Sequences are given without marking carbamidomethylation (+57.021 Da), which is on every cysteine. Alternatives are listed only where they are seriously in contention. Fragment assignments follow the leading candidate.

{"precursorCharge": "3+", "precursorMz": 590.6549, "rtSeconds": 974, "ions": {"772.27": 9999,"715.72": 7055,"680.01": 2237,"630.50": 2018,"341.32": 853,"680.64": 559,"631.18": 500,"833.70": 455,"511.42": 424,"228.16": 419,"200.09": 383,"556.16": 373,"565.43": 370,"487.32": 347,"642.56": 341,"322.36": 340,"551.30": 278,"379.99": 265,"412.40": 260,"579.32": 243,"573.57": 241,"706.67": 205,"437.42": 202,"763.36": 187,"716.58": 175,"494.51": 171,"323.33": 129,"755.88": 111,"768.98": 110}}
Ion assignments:
| m/z | ion |
|---|---|
| 487.32 | y5 |
| 322.36 | y6(2+) +R |
| 379.99 | y7(2+) +D |
| 437.42 | y8(2+) +D |
| 551.30 | y10(2+) +EV |
| 630.50 | y12(2+) +AS |
| 680.01 | y13(2+) +V |
| 715.72 | y14(2+) +A |
| 772.27 | y15(2+) +L |
| 228.16 | b2 +NL |
| 341.32 | b3 +L |
| 511.42 | b5 +AV |
| 642.56 | b12(2+) |
| 565.43 | b6-NH3 |
| 200.09 | a2 |
Sequence: NLLAVASEVDDRGAAIR
Certainty: 99%
PTMs: none; Formula: C74H128N24O26; Calculated monoisotopic mass: 1768.9432 Da; Precursor error: -0.2 ppm; Matched intensity: 87%; Bonds covered: 9 of 16; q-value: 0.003; Order not fixed by the main ion series: N1-L2, A6-S7, E8-V9, G13-R17

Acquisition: Taxon: Phaeodactylum tricornutum. In vivo crosslinking with photoreactive amino acids, enrichment of Rubisco (RbcL)-containing fractions, LC-MS/MS on an LTQ Orbitrap. The enzyme used for digestion was trypsin. Acquired on LTQ Orbitrap. Low-resolution MS/MS; allow 0.5 m/z on fragment masses.